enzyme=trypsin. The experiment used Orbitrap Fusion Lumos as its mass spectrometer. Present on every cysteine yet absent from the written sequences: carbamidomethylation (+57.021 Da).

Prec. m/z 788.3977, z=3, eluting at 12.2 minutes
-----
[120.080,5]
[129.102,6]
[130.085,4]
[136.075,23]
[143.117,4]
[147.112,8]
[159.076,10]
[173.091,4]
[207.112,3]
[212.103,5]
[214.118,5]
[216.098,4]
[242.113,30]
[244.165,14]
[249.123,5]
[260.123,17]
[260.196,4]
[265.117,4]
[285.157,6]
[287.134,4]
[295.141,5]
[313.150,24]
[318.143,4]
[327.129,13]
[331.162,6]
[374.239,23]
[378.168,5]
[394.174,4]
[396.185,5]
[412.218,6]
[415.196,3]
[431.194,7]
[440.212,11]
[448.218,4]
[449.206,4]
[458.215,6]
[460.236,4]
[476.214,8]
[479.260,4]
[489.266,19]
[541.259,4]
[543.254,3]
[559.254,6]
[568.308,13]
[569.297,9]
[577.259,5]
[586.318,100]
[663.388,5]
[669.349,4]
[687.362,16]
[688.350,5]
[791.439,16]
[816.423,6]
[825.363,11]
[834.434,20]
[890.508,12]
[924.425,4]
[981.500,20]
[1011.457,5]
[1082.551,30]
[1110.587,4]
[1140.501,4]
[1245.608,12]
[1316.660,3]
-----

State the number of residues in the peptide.
Residues: 21.

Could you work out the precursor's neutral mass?
Result 2362.171 Da; calc: (m/z − 1.00728) × 3.

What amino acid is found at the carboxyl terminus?
K, lysine.

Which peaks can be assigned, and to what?
147.11 -> y1 +K; 244.17 -> y2 +P; 460.24 -> y4 +SE; 825.36 -> y7 +SYD; 924.43 -> y8 +V; 1011.46 -> y9 +S; 1140.50 -> y10 +E; 479.26 -> b4; 663.39 -> b6 +LA; 791.44 -> b7 +Q; 890.51 -> b8 +V; 1110.59 -> b10 +YG; 129.10 -> y1-H2O; 130.09 -> y1-NH3; 136.08 -> Imm-Y

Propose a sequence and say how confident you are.
IIHDLAQVYGLESVSYDSEPK (prob. 99%)

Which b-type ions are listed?
b4, b6, b7, b8 and b10.

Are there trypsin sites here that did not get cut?
None were missed.